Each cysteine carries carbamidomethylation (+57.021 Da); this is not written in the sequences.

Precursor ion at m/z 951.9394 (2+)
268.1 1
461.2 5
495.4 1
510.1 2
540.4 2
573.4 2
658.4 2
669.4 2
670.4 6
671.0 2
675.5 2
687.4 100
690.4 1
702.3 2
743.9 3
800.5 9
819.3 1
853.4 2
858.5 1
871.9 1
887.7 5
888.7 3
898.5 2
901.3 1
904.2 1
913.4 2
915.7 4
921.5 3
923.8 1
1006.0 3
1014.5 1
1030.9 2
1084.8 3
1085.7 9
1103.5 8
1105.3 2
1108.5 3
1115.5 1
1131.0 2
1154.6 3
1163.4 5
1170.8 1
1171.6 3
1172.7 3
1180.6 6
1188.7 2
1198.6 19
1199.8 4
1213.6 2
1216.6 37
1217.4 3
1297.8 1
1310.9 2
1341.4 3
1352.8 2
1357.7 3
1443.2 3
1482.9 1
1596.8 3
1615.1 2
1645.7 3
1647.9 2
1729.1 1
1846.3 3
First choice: ATEDEGSEQK[Formyl]IPEATNR, 0.90
Modifications: formylation on K10 | Formula: C76H123N23O34 | Calculated monoisotopic mass: 1901.8603 Da | Error: +2.1 ppm | Share of listed intensity explained: 67% | Bond coverage: 7 of 16 | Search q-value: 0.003 | Organism: Homo sapiens | Stretches of unproven order: A1-D4, G6-S7, Q9-K10, P12-E13, A14-R17
Peak labels: y6+ at 687.4; b11+ at 1216.6; b11-H2O+ at 1198.6; y7+ at 800.5; b10-H2O+ at 1085.7; b10+ at 1103.5; y4+ at 461.2; b11-H2O+ iso1 at 1199.8; y9+ at 1084.8; b15-H2O+ at 1596.8; y12+ at 1357.7; y13++ at 743.9; b11+ iso1 at 1217.4; y10+ at 1213.6; y6-H2O+ at 669.4; b8+ at 819.3

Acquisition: Origin (species): Homo sapiens. Plasma immunodepleted of 14 abundant proteins (MARS-14), acetone precipitated, S-Trap trypsin digestion; nanoLC (125 min gradient, C18) on Orbitrap Elite, label-free quantification with MaxQuant. Proteins were digested with trypsin. Run on LTQ Orbitrap Elite, fragmented with CID. Expect fragment mass errors of up to 0.5 m/z.